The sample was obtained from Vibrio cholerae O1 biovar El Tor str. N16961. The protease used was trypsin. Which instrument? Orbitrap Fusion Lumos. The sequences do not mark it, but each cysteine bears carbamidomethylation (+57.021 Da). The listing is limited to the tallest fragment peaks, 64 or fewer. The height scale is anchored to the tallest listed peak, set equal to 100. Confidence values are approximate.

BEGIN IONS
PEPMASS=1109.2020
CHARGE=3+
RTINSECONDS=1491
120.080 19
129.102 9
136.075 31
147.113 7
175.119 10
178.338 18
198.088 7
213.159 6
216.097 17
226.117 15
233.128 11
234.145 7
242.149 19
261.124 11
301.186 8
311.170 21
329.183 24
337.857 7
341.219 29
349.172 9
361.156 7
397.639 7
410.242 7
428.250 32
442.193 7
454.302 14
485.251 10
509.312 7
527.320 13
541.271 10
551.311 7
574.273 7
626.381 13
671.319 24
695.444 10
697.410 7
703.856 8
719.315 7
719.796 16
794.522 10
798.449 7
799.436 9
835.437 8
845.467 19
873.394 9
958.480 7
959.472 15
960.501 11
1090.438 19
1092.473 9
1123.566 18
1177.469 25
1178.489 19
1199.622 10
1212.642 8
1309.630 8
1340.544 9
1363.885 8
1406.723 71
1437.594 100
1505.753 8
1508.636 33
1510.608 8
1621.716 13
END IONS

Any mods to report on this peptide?
No, there is none to report.

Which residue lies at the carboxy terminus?
Arginine, R.

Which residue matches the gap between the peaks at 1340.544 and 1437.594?
The gap amounts to 97.050; the matching residue is proline (P) at residue mass 97.053.

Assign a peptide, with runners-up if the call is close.
NTIVVVASASESAALQYLAPYSGCAMGEYFR
P(correct): 99%
Next best: none

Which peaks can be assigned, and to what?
[(175.12, "y1"), (485.25, "y3"), (671.32, "y5"), (873.39, "y7"), (1090.44, "y9"), (1177.47, "y10"), (1340.54, "y11"), (1437.59, "y12"), (1508.64, "y13"), (1621.72, "y14"), (216.10, "b2"), (329.18, "b3"), (428.25, "b4"), (527.32, "b5"), (626.38, "b6"), (198.09, "b2-H2O"), (311.17, "b3-H2O"), (410.24, "b4-H2O"), (509.31, "b5-H2O"), (301.19, "a3"), (213.16, "internal IV"), (233.13, "internal PY-CO"), (242.15, "internal LQ"), (261.12, "internal PY"), (120.08, "Imm-F"), (136.08, "Imm-Y")]

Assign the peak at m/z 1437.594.
The identity of the m/z 1437.594 peak is y12: the last 12 residues (PYSGCAMGEYFR), charge 1+.

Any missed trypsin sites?
No missed cleavages.